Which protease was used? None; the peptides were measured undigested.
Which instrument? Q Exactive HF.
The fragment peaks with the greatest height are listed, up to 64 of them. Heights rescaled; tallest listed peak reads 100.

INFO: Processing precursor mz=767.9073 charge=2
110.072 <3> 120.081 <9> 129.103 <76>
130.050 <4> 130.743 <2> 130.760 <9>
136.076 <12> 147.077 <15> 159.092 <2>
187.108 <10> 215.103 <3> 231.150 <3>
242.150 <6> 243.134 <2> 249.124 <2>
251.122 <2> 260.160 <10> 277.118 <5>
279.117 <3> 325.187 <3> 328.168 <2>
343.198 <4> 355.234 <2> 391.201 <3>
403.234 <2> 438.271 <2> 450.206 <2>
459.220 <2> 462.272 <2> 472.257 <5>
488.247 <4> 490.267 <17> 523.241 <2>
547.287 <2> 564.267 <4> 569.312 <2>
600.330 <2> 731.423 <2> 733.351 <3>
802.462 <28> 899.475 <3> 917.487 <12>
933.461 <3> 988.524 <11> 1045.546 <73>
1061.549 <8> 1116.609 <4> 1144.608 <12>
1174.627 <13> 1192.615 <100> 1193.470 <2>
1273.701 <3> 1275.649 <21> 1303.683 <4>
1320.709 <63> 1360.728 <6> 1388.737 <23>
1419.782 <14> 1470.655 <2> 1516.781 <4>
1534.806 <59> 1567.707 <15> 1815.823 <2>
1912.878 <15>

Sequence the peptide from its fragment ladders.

Charge 2+ and m/z 767.9073 put the neutral mass of the precursor at 1533.800 Da.

y ladder, starting at 19.018 for water plus a proton, read from the C-terminus:
y1 147.077: +128.059 = Q
y2 260.160: +113.083 = L/I
y3 391.201: +131.041 = M
y(n) 731.423: +340.222 = a stretch of undetermined residues
y(n) 802.462: +71.039 = A
y(n) 917.487: +115.025 = D
y(n) 988.524: +71.037 = A
y(n) 1045.546: +57.022 = G
y(n) 1192.615: +147.069 = F
y(n) 1320.709: +128.094 = K
y(n) 1419.782: +99.073 = V
What remains between the final y ion and the whole peptide (MH+)? 115.03 = D

b fragments, read from the N-terminus, starting with one proton (1.007):
b2 215.103: +214.096 = a gap that could be D + V
b3 343.198: +128.095 = K
b4 490.267: +147.069 = F
b5 547.287: +57.020 = G
b(n) 733.351: +186.064 = a gap that could be W, or A + D, or E + G
b(n) 1144.608: +411.257 = a stretch of undetermined residues
b(n) 1275.649: +131.041 = M
b(n) 1388.737: +113.088 = L/I
Subtracting water and the last b ion from MH+: 128.06 = Q

From these steps alone: DVKFGADA<340.222>MLQ. L stands for leucine or isoleucine, which have the same mass.

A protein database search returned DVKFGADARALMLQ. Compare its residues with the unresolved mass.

Gap 340.222 -> RAL (340.222)
Calculated mass 1533.797 Da; observed 1533.800 Da.

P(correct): 0.99
Annotation:
m/z 120.081: imm(F)
m/z 130.050: y1-17
m/z 147.077: y1
m/z 187.108: a2
m/z 215.103: b2
m/z 242.150: y2-18
m/z 243.134: y2-17
m/z 260.160: y2
m/z 325.187: b3-18
m/z 343.198: b3
m/z 391.201: y3
m/z 462.272: a4
m/z 472.257: b4-18
m/z 490.267: b4
m/z 547.287: b5
m/z 731.423: y6
m/z 733.351: b7
m/z 802.462: y7
m/z 899.475: y8-18
m/z 917.487: y8
m/z 988.524: y9
m/z 1045.546: y10
m/z 1116.609: a11
m/z 1144.608: b11
m/z 1192.615: y11
m/z 1275.649: b12
m/z 1303.683: y12-17
m/z 1320.709: y12
m/z 1388.737: b13
m/z 1419.782: y13
m/z 1534.806: p